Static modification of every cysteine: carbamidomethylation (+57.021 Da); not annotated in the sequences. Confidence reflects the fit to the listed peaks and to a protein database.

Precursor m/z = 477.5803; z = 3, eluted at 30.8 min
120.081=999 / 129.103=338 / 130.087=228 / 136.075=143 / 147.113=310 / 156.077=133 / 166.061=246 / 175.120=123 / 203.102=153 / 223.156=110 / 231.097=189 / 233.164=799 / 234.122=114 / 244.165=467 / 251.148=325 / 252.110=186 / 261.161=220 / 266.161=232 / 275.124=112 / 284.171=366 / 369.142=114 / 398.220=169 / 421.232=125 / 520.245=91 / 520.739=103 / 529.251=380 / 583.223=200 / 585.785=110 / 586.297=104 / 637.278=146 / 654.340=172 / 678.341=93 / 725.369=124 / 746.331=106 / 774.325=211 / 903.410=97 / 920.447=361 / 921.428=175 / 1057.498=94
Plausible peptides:
#1 LFIHNQEQHHK: 99%
Calculated mass: 1429.7215 Da
Mass error: -1.7 ppm
Cleavages seen: 7 of 10
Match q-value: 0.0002
Protein match: Procollagen-lysine,2-oxoglutarate 5-dioxygenase 1 (Plod1, Q63321)
Species: Rattus norvegicus
Annotated peaks: 120.081 = immonium F; 129.103 = y1-H2O; 130.087 = y1-NH3; 147.113 = y1; 233.164 = a2; 252.110 = int(HN); 261.161 = b2; 266.161 = y2-H2O; 275.124 = int(HH); 284.171 = y2; 398.220 = int(FIH); 421.232 = y3; 520.245 = y8-H2O++; 520.739 = y8-NH3++; 529.251 = y8++; 678.341 = y5; 903.410 = y7-NH3; 920.447 = y7; 1057.498 = y8

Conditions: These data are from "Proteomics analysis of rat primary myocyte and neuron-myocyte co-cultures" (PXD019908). Sample source (organism): Rattus norvegicus. The digesting enzyme was trypsin. MS used: Q Exactive.